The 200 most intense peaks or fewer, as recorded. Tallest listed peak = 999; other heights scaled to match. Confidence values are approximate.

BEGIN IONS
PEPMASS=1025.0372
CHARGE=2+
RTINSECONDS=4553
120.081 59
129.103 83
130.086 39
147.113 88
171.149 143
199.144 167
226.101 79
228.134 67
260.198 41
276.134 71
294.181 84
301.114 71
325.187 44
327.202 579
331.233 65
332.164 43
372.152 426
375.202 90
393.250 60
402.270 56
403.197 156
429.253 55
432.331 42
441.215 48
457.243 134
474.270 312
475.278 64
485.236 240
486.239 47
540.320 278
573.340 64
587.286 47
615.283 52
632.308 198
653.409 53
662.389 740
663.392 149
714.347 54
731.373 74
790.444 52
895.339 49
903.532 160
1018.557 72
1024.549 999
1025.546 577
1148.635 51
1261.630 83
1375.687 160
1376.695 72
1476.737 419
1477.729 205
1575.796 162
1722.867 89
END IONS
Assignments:
147.11  y1 +K
260.20  y2 +L
331.23  y3 +A
402.27  y4 +A
662.39  y6 +PY
790.44  y7 +Q
903.53  y8 +L
1018.56  y9 +D
1261.63  y11 +NE
1375.69  y12 +N
1476.74  y13 +T
1575.80  y14 +V
1722.87  y15 +F
199.14  b2 +VV
327.20  b3 +Q
474.27  b4 +F
573.34  b5 +V
129.10  y1-H2O
130.09  y1-NH3
457.24  b4-NH3
171.15  a2
228.13  internal-VQ
276.13  internal-QF
375.20  internal-VQF
403.20  internal-PYAA
120.08  imm(F)
475.28  b4 M+1
663.39  y6 M+1
1376.70  y12 M+1
1477.73  y13 M+1
Peptide: VVQFVTNNEDLQPYAALK - 99%
Molecular formula: C93H145N23O29; Theoretical neutral mass: 2048.0579 Da; Bond coverage: 14 of 17; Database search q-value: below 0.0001

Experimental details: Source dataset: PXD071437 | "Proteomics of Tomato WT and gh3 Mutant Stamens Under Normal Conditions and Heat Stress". Sample: Solanum lycopersicum. Experimental condition: strain: Micro-Tom; material: stamens from 10 mm floral buds. The protease used was trypsin. The mass spectrometer used for acquisition was Q Exactive.